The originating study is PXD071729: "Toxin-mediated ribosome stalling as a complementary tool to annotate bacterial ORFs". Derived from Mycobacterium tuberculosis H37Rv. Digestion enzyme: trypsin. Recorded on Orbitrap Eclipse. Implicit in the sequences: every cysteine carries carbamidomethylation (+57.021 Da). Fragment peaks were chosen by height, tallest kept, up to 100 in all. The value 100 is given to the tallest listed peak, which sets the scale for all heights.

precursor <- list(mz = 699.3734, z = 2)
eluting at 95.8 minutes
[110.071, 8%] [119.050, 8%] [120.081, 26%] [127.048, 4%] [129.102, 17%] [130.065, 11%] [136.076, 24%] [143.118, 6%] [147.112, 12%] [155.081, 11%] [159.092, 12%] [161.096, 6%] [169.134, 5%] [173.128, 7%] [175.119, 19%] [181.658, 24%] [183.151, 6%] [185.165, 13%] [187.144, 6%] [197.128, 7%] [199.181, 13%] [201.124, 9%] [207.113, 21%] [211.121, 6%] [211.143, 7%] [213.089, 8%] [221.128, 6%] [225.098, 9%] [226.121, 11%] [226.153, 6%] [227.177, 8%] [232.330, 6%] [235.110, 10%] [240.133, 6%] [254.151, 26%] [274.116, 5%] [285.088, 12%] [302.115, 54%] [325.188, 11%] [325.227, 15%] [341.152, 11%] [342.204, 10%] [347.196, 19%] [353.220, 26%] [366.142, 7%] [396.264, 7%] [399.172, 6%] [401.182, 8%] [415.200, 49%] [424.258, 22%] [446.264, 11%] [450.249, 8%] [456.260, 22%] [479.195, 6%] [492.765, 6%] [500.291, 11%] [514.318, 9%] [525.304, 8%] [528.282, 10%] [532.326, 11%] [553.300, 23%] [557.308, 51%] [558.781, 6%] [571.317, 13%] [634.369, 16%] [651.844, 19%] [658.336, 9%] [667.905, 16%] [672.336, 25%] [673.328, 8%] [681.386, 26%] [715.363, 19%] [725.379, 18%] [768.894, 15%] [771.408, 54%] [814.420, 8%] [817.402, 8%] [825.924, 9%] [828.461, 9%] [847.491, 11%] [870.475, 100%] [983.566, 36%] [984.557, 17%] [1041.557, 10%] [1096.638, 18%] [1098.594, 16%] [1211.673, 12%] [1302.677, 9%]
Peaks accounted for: 870.48 y8, 302.12 b2, 771.41 y7, 557.31 y5, 415.20 b3, 983.57 y9, 672.34 y6, 456.26 y4, 175.12 y1, 1096.64 y10, 1211.67 y11, 159.09 imm W, 500.29 a4, 342.20 internal-DLI, 528.28 b4, 274.12 a2
Rank 1: WDLIVVDTPPSR 0.99
Mods: none
Calculated mass: 1396.7351 Da
Precursor error: -2.0 ppm
From protein: ATPase BagB (bagB, I6Y498)
Residues: 148-159
Organism: Mycobacterium tuberculosis
Residues whose order the peaks leave open: P9-S11
Likely also present: YAVNNSFGFGGHNVALAFGR (3+, m/z 700.01): 235.11 b2, 450.25 y4, 634.37 y6, 1098.59 y11, 1302.68 y13